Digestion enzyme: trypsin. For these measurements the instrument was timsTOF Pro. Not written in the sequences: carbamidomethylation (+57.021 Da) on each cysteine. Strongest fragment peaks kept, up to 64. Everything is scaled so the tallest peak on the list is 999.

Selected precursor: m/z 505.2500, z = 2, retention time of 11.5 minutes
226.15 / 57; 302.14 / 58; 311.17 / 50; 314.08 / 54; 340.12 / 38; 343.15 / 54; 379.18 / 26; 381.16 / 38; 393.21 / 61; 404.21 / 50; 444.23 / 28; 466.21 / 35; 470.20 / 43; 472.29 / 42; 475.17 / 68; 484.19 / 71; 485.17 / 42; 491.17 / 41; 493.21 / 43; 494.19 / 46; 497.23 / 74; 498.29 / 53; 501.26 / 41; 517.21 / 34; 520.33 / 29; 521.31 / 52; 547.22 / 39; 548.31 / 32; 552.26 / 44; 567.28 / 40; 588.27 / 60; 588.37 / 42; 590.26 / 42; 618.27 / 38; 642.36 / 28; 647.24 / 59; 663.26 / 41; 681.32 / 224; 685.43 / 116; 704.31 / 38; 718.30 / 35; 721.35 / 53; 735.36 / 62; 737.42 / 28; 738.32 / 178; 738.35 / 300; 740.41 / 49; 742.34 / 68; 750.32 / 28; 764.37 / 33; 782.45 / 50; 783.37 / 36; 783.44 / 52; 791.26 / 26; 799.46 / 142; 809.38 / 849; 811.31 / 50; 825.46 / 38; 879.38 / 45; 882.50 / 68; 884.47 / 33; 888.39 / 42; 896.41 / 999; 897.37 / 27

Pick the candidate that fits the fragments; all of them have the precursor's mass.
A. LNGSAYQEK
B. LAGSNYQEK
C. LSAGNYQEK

LSAGNYQEK, candidate C.

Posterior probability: 99%
Peak identities: y(3) at 404.21, y(4) at 567.28, y(5) at 681.32, y(6) at 738.35, y(7) at 809.38, y(8) at 896.41, y(8)-NH3 at 879.38, b(4)-H2O at 311.17, b(6)-H2O at 588.27